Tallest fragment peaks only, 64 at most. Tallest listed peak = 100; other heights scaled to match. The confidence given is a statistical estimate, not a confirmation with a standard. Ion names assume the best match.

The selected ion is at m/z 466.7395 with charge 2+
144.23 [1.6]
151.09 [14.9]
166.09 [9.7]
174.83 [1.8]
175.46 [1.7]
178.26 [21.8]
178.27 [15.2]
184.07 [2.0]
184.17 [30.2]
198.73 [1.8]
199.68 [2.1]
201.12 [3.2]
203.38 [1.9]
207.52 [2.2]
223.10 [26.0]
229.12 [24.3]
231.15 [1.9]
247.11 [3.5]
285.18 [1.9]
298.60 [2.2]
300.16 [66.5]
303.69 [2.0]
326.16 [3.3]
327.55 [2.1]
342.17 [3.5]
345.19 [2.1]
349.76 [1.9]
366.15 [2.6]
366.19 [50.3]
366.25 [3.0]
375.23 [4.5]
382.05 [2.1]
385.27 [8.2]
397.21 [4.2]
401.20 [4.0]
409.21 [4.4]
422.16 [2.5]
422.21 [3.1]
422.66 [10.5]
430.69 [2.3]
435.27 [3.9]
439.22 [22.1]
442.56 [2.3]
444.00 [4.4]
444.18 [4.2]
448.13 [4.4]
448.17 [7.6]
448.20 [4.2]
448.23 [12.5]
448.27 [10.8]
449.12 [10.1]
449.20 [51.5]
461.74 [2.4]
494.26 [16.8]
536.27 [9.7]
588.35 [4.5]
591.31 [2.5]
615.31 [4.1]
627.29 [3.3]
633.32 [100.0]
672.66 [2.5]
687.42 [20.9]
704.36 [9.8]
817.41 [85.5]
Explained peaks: y3 (342.17), y4 (439.22), y5 (536.27), y6 (633.32), y7 (704.36), b2 (229.12), b3 (300.16), b4 (397.21), b5 (494.26), b6 (591.31), b8 (817.41), y6-H2O (615.31), a2 (201.12)
ID: VEAPPPPEP
Confidence: confident, 99%
Lower-ranked matches: none found
Bond coverage: 6 of 8 | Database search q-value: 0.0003 | Species: Homo sapiens | Observed mass: 931.464 Da | Order not shown by the fragments: V1-E2, P7-E8

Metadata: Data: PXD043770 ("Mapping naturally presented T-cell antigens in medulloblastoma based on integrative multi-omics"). Source species: Homo sapiens. Conditions of this sample: material: brain tumor tissue; clinical group: medulloblastoma; extract: HLA class I immunoprecipitation (W6/32). Protease treatment was omitted before the peptides were measured. Data were collected with CID fragmentation on Orbitrap Fusion Lumos.